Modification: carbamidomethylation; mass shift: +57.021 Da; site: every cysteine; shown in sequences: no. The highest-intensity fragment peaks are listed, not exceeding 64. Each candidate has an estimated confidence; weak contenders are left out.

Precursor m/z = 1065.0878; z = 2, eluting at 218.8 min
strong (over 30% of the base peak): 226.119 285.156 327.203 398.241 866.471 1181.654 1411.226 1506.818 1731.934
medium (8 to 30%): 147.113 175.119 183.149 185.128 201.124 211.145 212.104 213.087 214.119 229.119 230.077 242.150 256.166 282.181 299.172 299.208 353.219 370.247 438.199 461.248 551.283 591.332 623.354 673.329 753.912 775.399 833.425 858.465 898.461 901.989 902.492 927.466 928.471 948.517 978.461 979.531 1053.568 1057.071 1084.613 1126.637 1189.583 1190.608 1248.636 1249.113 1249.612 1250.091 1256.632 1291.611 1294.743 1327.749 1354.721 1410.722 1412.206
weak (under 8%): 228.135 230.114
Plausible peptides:
* LAAAAPQPDLPPLVEELTQR (confident)
Modified residues: none | Theoretical neutral mass: 2128.1528 Da | Explained intensity: 68% | Observed mass: 2128.161 Da
Marked peaks:
175.119: y1
183.149: LP-CO internal
185.128: b2
201.124: DL-CO internal
211.145: LP internal
212.104: TQ-H2O internal
213.087: PD internal
214.119: AAA internal
226.119: PQ internal
229.119: DL internal
230.114: TQ internal
256.166: b3
285.156: AAAA internal
299.208: a4
327.203: b4
370.247: a5
398.241: b5
438.199: PQPD internal
551.283: PQPDL internal
591.332: y10²⁺
623.354: b7
753.912: y13²⁺
775.399: y6
866.471: y15²⁺
901.989: y16²⁺
902.492: y16²⁺ iso1
948.517: b10
1181.654: y10
1294.743: y11
1506.818: y13
1731.934: y15

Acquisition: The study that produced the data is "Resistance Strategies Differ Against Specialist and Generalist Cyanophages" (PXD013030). The sample: organism: Synechococcus; treatment: cyanophage infection. Protein cleavage by trypsin. Fragmentation was carried out by HCD, with Q Exactive as the instrument.